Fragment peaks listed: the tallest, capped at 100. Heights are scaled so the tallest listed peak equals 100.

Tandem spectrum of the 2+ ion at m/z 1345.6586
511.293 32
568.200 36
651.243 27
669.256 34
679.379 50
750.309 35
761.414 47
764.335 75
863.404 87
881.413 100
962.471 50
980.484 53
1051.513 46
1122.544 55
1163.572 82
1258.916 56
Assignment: GAM[+15.9949]EYTIVVAETADSPATLQYLAPY
Match confidence: 60%
Not ruled out: other, 40%
Observed mass: 2689.303 Da
Fragment assignments: 568.20 = b5, 669.26 = b6, 881.41 = b8, 980.48 = b9, 1051.51 = b10, 651.24 = b6-18, 764.34 = b7-18, 863.40 = b8-18, 962.47 = b9-18

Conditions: Organism(s): Arabidopsis thaliana. The study asks how loss of ABC1 atypical kinases changes the protein composition of chloroplast plastoglobules and thylakoids in Arabidopsis. Wild type and null mutants abc1k1, abc1k3 and abc1k6 were grown on soil, and plastoglobule and thylakoid proteins were separated on two gels (biological replicates). Each lane was cut into gel slices and analysed by label-free LC-MS/MS. The proteins underwent trypsin digestion. The instrument in this experiment was Q Exactive.